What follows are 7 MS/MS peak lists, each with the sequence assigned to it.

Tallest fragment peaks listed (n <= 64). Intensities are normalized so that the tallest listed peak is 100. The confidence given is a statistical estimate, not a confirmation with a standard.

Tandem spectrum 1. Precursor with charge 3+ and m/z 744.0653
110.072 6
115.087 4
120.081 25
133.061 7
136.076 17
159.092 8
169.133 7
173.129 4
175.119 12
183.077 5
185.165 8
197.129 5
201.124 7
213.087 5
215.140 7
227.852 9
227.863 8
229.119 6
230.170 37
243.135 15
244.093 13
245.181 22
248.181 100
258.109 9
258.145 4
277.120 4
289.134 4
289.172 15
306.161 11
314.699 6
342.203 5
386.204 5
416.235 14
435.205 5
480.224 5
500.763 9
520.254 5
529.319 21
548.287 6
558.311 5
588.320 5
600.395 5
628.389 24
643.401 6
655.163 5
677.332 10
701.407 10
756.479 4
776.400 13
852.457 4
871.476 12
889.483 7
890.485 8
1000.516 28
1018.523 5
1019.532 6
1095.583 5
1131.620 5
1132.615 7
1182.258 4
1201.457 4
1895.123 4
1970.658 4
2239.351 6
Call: [TMT6plex]-ADLVDQEVLELVEIEMR
Posterior probability: 99%
Fragment assignments:
110.072 6 ?
115.087 4 ?
120.081 25 ?
133.061 7 ?
136.076 17 ?
159.092 8 ?
169.133 7 ?
173.129 4 ?
175.119 12 y1
183.077 5 ?
185.165 8 ?
197.129 5 ?
201.124 7 ?
213.087 5 ?
215.140 7 ?
227.852 9 ?
227.863 8 ?
229.119 6 ?
230.170 37 tag ion
243.135 15 ?
244.093 13 ?
245.181 22 ?
248.181 100 ?
258.109 9 ?
258.145 4 ?
277.120 4 ?
289.134 4 y2-NH3
289.172 15 ?
306.161 11 y2
314.699 6 ?
342.203 5 int EVL
386.204 5 ?
416.235 14 b2
435.205 5 y3
480.224 5 ?
500.763 9 y8-H2O++
520.254 5 ?
529.319 21 b3
548.287 6 y4
558.311 5 ?
588.320 5 ?
600.395 5 a4
628.389 24 b4
643.401 6 ?
655.163 5 ?
677.332 10 y5
701.407 10 ?
756.479 4 ?
776.400 13 y6
852.457 4 ?
871.476 12 b6
889.483 7 y7
890.485 8 y7 isotope
1000.516 28 b7
1018.523 5 y8
1019.532 6 y8 isotope
1095.583 5 ?
1131.620 5 y9
1132.615 7 y9 isotope
1182.258 4 ?
1201.457 4 ?
1895.123 4 ?
1970.658 4 ?
2239.351 6 ?

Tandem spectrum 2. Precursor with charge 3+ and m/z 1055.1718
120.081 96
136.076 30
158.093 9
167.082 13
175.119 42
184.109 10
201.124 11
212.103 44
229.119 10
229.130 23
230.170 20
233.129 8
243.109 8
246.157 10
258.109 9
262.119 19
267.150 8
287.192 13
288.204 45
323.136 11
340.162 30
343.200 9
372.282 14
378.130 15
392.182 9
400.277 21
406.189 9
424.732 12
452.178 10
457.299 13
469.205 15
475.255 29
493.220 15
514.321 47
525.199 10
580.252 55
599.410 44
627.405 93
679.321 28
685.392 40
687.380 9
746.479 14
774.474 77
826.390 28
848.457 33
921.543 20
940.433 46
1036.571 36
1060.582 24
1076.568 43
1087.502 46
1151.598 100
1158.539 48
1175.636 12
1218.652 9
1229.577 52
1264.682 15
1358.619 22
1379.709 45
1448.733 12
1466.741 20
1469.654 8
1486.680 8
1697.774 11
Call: [TMT6plex]-GIGGIFFDDIDSPNQEAAFNFVSSC[Carbamidomethyl]AR
Posterior probability: 99%
Fragment assignments:
120.081 96 immonium F
136.076 30 ?
158.093 9 y1-NH3
167.082 13 ?
175.119 42 y1
184.109 10 int PN-CO
201.124 11 int DI-CO
212.103 44 int PN
229.119 10 int DI
229.130 23 y2-NH3
230.170 20 tag ion
233.129 8 ?
243.109 8 int NQ
246.157 10 y2
258.109 9 int QE
262.119 19 int FN
267.150 8 ?
287.192 13 b1
288.204 45 ?
323.136 11 ?
340.162 30 y6++
343.200 9 ?
372.282 14 a2
378.130 15 int FDD
392.182 9 ?
400.277 21 b2
406.189 9 y3
424.732 12 ?
452.178 10 ?
457.299 13 b3
469.205 15 int PNQE
475.255 29 ?
493.220 15 y4
514.321 47 b4
525.199 10 int FFDD
580.252 55 y5
599.410 44 a5
627.405 93 b5
679.321 28 y6
685.392 40 ?
687.380 9 ?
746.479 14 a6
774.474 77 b6
826.390 28 y7
848.457 33 ?
921.543 20 b7
940.433 46 y8
1036.571 36 b8
1060.582 24 ?
1076.568 43 ?
1087.502 46 y9
1151.598 100 b9
1158.539 48 y10
1175.636 12 ?
1218.652 9 ?
1229.577 52 y11
1264.682 15 b10
1358.619 22 y12
1379.709 45 b11
1448.733 12 b12-H2O
1466.741 20 b12
1469.654 8 y13-NH3
1486.680 8 y13
1697.774 11 y15

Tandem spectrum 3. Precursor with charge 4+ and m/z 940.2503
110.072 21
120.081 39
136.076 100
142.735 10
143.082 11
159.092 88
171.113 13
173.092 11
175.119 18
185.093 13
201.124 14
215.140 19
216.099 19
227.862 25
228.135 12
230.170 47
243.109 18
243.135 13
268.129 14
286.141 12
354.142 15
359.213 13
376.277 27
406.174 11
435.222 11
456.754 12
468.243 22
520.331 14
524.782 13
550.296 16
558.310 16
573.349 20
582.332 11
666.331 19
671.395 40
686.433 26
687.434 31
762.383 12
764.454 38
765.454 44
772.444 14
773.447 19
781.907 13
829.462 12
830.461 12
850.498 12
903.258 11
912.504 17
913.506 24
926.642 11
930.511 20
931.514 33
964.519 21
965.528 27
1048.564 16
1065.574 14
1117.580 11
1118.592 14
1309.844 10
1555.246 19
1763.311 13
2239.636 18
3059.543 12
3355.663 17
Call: [TMT6plex]-EITIYDTIEEFEQNLPSTVTLLNTPFGSK[TMT6plex]
Posterior probability: 90%
Fragment assignments:
110.072 21 ?
120.081 39 immonium F
136.076 100 immonium Y
142.735 10 ?
143.082 11 ?
159.092 88 ?
171.113 13 ?
173.092 11 ?
175.119 18 ?
185.093 13 ?
201.124 14 ?
215.140 19 ?
216.099 19 ?
227.862 25 ?
228.135 12 ?
230.170 47 tag ion
243.109 18 ?
243.135 13 ?
268.129 14 int PST-H2O
286.141 12 int PST
354.142 15 ?
359.213 13 b1
376.277 27 y1
406.174 11 ?
435.222 11 ?
456.754 12 ?
468.243 22 ?
520.331 14 y3
524.782 13 ?
550.296 16 ?
558.310 16 ?
573.349 20 b3
582.332 11 ?
666.331 19 ?
671.395 40 ?
686.433 26 b4
687.434 31 ?
762.383 12 ?
764.454 38 y5
765.454 44 ?
772.444 14 ?
773.447 19 ?
781.907 13 ?
829.462 12 ?
830.461 12 ?
850.498 12 ?
903.258 11 ?
912.504 17 ?
913.506 24 ?
926.642 11 ?
930.511 20 ?
931.514 33 ?
964.519 21 b6
965.528 27 ?
1048.564 16 ?
1065.574 14 b7
1117.580 11 ?
1118.592 14 ?
1309.844 10 ?
1555.246 19 ?
1763.311 13 ?
2239.636 18 ?
3059.543 12 ?
3355.663 17 ?

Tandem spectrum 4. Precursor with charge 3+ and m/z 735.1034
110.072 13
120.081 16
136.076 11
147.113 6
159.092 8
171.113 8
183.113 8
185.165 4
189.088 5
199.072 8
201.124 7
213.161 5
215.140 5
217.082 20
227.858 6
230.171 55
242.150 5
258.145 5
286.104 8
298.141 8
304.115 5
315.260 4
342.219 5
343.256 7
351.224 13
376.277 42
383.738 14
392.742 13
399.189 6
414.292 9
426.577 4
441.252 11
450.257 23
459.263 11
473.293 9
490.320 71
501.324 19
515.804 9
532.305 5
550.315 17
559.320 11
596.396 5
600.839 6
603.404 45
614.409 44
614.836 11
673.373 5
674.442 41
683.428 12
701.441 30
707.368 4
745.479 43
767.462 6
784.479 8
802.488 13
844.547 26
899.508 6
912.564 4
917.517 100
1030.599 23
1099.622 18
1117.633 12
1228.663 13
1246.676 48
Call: [TMT6plex]-LASLSTDLSEIVAALNK[TMT6plex]
Posterior probability: 99%
Fragment assignments:
110.072 13 ?
120.081 16 ?
136.076 11 ?
147.113 6 ?
159.092 8 ?
171.113 8 int VA
183.113 8 int SL-H2O
185.165 4 int IV-CO
189.088 5 int ST
199.072 8 int TD-H2O
201.124 7 int SL
213.161 5 int IV
215.140 5 ?
217.082 20 int TD
227.858 6 ?
230.171 55 tag ion
242.150 5 int VAA
258.145 5 ?
286.104 8 int STD-H2O
298.141 8 ?
304.115 5 int STD
315.260 4 a1
342.219 5 ?
343.256 7 b1
351.224 13 ?
376.277 42 y1
383.738 14 ?
392.742 13 ?
399.189 6 ?
414.292 9 b2
426.577 4 ?
441.252 11 ?
450.257 23 ?
459.263 11 ?
473.293 9 y2-NH3
490.320 71 y2
501.324 19 b3
515.804 9 ?
532.305 5 ?
550.315 17 ?
559.320 11 ?
596.396 5 b4-H2O
600.839 6 ?
603.404 45 y3
614.409 44 b4
614.836 11 ?
673.373 5 ?
674.442 41 y4
683.428 12 b5-H2O
701.441 30 b5
707.368 4 ?
745.479 43 y5
767.462 6 ?
784.479 8 b6-H2O
802.488 13 b6
844.547 26 y6
899.508 6 b7-H2O
912.564 4 ?
917.517 100 b7
1030.599 23 b8
1099.622 18 b9-H2O
1117.633 12 b9
1228.663 13 b10-H2O
1246.676 48 b10

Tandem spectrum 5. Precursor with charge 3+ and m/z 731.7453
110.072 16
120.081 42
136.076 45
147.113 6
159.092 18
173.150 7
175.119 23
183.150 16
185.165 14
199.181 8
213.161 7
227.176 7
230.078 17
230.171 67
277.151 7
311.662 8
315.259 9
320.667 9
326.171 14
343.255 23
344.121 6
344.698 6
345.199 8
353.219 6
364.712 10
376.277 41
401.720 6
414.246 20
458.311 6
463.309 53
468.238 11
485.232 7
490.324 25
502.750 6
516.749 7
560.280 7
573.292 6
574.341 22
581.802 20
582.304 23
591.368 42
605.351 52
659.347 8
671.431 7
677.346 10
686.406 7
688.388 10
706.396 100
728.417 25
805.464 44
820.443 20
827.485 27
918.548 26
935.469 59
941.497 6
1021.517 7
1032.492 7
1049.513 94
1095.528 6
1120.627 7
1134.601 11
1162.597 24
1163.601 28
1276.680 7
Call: [TMT6plex]-LFDTNDNLLLVDQSK[TMT6plex]
Posterior probability: 99%
Fragment assignments:
110.072 16 ?
120.081 42 immonium F
136.076 45 ?
147.113 6 ?
159.092 18 ?
173.150 7 ?
175.119 23 ?
183.150 16 ?
185.165 14 int LV-CO
199.181 8 int LL-CO
213.161 7 int LV
227.176 7 int LL
230.078 17 int ND
230.171 67 tag ion
277.151 7 ?
311.662 8 ?
315.259 9 a1
320.667 9 ?
326.171 14 ?
343.255 23 b1
344.121 6 int NDN
344.698 6 y4-H2O++
345.199 8 ?
353.219 6 ?
364.712 10 ?
376.277 41 y1
401.720 6 ?
414.246 20 ?
458.311 6 ?
463.309 53 y2
468.238 11 ?
485.232 7 ?
490.324 25 b2
502.750 6 ?
516.749 7 ?
560.280 7 ?
573.292 6 ?
574.341 22 y3-NH3
581.802 20 ?
582.304 23 ?
591.368 42 y3
605.351 52 b3
659.347 8 ?
671.431 7 ?
677.346 10 ?
686.406 7 ?
688.388 10 b4-H2O
706.396 100 b4
728.417 25 ?
805.464 44 y5
820.443 20 b5
827.485 27 ?
918.548 26 y6
935.469 59 b6
941.497 6 ?
1021.517 7 a7
1032.492 7 b7-NH3
1049.513 94 b7
1095.528 6 ?
1120.627 7 ?
1134.601 11 a8
1162.597 24 b8
1163.601 28 b8 isotope
1276.680 7 ?

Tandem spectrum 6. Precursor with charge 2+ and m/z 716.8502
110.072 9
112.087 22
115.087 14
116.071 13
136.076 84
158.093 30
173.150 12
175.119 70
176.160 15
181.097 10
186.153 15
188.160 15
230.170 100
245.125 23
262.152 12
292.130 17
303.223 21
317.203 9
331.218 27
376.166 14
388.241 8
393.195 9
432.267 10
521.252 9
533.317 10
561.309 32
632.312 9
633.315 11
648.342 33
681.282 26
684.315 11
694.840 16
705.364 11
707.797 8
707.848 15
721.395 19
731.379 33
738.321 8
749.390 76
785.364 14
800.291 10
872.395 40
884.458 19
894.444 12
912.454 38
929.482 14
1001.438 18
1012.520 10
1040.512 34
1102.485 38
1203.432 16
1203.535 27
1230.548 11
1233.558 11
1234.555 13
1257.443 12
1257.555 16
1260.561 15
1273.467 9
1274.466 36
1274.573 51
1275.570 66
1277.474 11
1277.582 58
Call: [TMT6plex]-TTESTYQMSR
Posterior probability: 99%
Fragment assignments:
110.072 9 ?
112.087 22 immonium R-NH3
115.087 14 ?
116.071 13 ?
136.076 84 immonium Y
158.093 30 y1-NH3
173.150 12 ?
175.119 70 y1
176.160 15 ?
181.097 10 ?
186.153 15 ?
188.160 15 ?
230.170 100 tag ion
245.125 23 y2-NH3
262.152 12 y2
292.130 17 int YQ
303.223 21 a1
317.203 9 ?
331.218 27 b1
376.166 14 y3-NH3
388.241 8 ?
393.195 9 y3
432.267 10 b2
521.252 9 y4
533.317 10 a3
561.309 32 b3
632.312 9 ?
633.315 11 ?
648.342 33 b4
681.282 26 ?
684.315 11 y5
694.840 16 ?
705.364 11 ?
707.797 8 ?
707.848 15 prec-H2O++
721.395 19 a5
731.379 33 b5-H2O
738.321 8 ?
749.390 76 b5
785.364 14 y6
800.291 10 ?
872.395 40 y7
884.458 19 a6
894.444 12 b6-H2O
912.454 38 b6
929.482 14 ?
1001.438 18 y8
1012.520 10 a7
1040.512 34 b7
1102.485 38 y9
1203.432 16 ?
1203.535 27 ?
1230.548 11 ?
1233.558 11 ?
1234.555 13 ?
1257.443 12 ?
1257.555 16 ?
1260.561 15 ?
1273.467 9 ?
1274.466 36 ?
1274.573 51 ?
1275.570 66 ?
1277.474 11 ?
1277.582 58 ?

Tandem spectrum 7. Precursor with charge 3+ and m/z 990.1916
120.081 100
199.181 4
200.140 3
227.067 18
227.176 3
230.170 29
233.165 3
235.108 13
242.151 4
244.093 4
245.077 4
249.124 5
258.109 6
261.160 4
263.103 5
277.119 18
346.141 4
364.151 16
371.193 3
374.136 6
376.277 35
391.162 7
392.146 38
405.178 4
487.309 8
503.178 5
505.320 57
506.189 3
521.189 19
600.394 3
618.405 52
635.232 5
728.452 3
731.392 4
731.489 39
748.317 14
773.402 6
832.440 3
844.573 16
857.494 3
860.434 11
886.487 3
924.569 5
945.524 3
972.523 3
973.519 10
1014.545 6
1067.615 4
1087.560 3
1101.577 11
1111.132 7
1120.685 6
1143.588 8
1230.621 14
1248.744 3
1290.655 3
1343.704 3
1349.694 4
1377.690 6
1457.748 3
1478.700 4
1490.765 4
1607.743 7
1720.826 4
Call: [Acetyl]-SDFENLSGNDK[TMT6plex]ELQEFLLIEK[TMT6plex]
Posterior probability: 99%
Fragment assignments:
120.081 100 immonium F
199.181 4 int LL-CO
200.140 3 ?
227.067 18 b2-H2O
227.176 3 int LL
230.170 29 tag ion
233.165 3 int FL-CO
235.108 13 int DF-CO
242.151 4 int LQ
244.093 4 int EN
245.077 4 b2
249.124 5 int FE-CO
258.109 6 int QE
261.160 4 int FL
263.103 5 int DF
277.119 18 int FE
346.141 4 ?
364.151 16 a3
371.193 3 int ELQ
374.136 6 b3-H2O
376.277 35 y1
391.162 7 int FEN
392.146 38 b3
405.178 4 int QEF
487.309 8 y2-H2O
503.178 5 b4-H2O
505.320 57 y2
506.189 3 int DFEN
521.189 19 b4
600.394 3 y3-H2O
618.405 52 y3
635.232 5 b5
728.452 3 int K[TMT6plex]ELQ
731.392 4 ?
731.489 39 y4
748.317 14 b6
773.402 6 ?
832.440 3 ?
844.573 16 y5
857.494 3 ?
860.434 11 ?
886.487 3 ?
924.569 5 y11++
945.524 3 ?
972.523 3 ?
973.519 10 ?
1014.545 6 ?
1067.615 4 y14++
1087.560 3 ?
1101.577 11 ?
1111.132 7 y15++
1120.685 6 y7
1143.588 8 ?
1230.621 14 ?
1248.744 3 y8
1290.655 3 ?
1343.704 3 ?
1349.694 4 ?
1377.690 6 ?
1457.748 3 ?
1478.700 4 b11
1490.765 4 ?
1607.743 7 b12
1720.826 4 b13

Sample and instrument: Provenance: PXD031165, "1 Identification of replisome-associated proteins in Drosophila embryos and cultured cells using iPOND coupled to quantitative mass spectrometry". Species sampled: Drosophila melanogaster. Experimental condition: extract: iPOND streptavidin pull-down of EdU-labelled nascent chromatin; multiplexed conditions: EdU pulse and thymidine chase replicates. Digestion was done with trypsin. The fragments were produced by HCD.